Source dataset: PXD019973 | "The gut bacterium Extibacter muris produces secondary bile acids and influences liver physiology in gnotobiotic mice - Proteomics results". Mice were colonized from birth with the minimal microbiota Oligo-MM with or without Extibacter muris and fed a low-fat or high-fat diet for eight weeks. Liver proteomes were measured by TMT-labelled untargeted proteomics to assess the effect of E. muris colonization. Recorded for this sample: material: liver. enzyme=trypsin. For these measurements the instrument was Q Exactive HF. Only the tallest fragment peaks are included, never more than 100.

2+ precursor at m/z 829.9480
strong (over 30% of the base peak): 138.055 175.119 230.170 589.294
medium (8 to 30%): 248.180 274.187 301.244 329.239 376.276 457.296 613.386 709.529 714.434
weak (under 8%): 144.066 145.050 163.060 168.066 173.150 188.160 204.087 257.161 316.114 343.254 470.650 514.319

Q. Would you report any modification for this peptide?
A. Yes. Present: a TMT 6/10/11-plex tag on the N-terminus.

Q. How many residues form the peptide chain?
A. 13 residues.

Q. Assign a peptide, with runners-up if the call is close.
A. [+229.1629]-VQGVTLQDGEEVR
Conf.: 0.99

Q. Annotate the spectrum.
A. 175.12 is y1 +R; 274.19 is y2 +V; 589.29 is y5 +GEE; 329.24 is b1 +[+229.1629]-V; 457.30 is b2 +Q; 514.32 is b3 +G; 613.39 is b4 +V; 714.43 is b5 +T; 257.16 is y2-NH3; 301.24 is a1; 316.11 is internal GEE; 230.17 is cleaved tag